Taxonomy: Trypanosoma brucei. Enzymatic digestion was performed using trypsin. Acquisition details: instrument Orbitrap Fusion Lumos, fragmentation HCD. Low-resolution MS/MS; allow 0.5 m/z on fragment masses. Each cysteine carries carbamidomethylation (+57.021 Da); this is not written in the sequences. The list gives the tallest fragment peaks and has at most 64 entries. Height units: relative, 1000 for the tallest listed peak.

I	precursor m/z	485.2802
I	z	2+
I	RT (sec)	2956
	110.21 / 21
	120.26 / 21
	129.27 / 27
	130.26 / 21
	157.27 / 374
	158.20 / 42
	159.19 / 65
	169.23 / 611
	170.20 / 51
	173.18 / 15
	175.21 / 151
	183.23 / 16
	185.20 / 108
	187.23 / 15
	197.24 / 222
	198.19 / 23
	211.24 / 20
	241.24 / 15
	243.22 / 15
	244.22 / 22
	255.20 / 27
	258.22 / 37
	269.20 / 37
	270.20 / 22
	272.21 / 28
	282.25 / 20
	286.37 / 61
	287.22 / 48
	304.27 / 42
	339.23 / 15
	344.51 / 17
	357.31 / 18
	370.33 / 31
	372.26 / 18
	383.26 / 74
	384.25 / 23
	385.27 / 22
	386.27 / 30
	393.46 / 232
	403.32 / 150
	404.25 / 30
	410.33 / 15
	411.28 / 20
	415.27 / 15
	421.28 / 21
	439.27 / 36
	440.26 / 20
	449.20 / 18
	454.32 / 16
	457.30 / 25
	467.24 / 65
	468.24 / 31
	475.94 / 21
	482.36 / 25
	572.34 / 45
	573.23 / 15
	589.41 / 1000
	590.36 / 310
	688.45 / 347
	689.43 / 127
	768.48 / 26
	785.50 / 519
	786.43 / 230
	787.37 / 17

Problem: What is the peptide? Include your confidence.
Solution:
- ALPVWVER (secure)

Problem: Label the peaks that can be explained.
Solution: a2 at 157.27; imm W at 159.19; y1 at 175.21; b2 at 185.20; y2 at 304.27; y3-NH3 at 386.27; y6(2+) at 393.46; y3 at 403.32; y3 iso1 at 404.25; y4-NH3 at 572.34; y4-NH3 iso1 at 573.23; y4 at 589.41; y4 iso1 at 590.36; y5 at 688.45; y5 iso1 at 689.43; y6-NH3 at 768.48; y6 at 785.50; y6 iso1 at 786.43

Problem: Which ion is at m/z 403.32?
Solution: The ion y3 gives the peak at m/z 403.32; it corresponds to the last 3 residues (VER), charge 1+.

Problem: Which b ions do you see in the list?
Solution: b2.